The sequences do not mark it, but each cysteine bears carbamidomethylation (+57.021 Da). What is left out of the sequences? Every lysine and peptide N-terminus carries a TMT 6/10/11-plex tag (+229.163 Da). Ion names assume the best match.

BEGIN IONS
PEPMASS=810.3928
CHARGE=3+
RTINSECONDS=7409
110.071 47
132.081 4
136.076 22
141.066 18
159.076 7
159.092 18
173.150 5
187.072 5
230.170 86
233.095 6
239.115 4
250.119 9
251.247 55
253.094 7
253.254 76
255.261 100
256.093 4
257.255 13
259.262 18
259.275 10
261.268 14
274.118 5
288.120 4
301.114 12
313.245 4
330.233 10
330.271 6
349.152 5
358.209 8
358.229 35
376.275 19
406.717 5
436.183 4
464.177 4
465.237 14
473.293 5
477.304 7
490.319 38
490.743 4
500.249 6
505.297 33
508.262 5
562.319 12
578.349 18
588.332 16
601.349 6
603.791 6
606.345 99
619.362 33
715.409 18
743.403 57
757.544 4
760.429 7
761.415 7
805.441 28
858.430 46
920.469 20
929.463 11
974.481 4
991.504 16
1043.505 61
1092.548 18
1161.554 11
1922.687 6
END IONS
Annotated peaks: 376.275 y1 | 490.319 y2 | 619.362 y3 | 805.441 y4 | 920.469 y5 | 991.504 y6 | 1092.548 y7 | 358.229 b1 | 505.297 b2 | 606.345 b3 | 743.403 b4 | 858.430 b5 | 929.463 b6 | 465.237 b6++ | 1043.505 b7 | 473.293 y2-NH3 | 601.349 y3-H2O | 974.481 y6-NH3 | 588.332 b3-H2O | 330.233 a1 | 477.304 a2 | 578.349 a3 | 715.409 a4 | 159.076 int N[+0.9840]A-CO | 187.072 int N[+0.9840]A | 239.115 int TH | 253.094 int HN[+0.9840] | 288.120 int TAD | 301.114 int N[+0.9840]AN | 110.071 imm(H) | 159.092 imm(W) | 230.170 whole tag
Top candidate: QFTHN[+0.9840]ANFM[+15.9949]TADWENK - secure
Modified residues: deamidation on N5 and oxidation on M9; Elemental formula: C102[13C]8H159N25[15N]2O33S; Calculated mass: 2428.1523 Da; Bond coverage: 14 of 15; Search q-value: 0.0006; Protein's organism: Mytilus galloprovincialis; Observed mass: 2428.157 Da; Residues whose order the peaks leave open: F8-M9

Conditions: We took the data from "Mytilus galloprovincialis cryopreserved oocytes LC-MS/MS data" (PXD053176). Taxon: Mytilus galloprovincialis. Recorded for this sample: material: oocytes; multiplexed conditions: seawater control, DMSO 1.5 M, ethylene glycol 1.5 M, each cryoprotectant with flash freezing or monitored slow freezing; fraction: 4. Peptides were produced with trypsin as the protease. Analysis was carried out on LTQ Orbitrap Elite.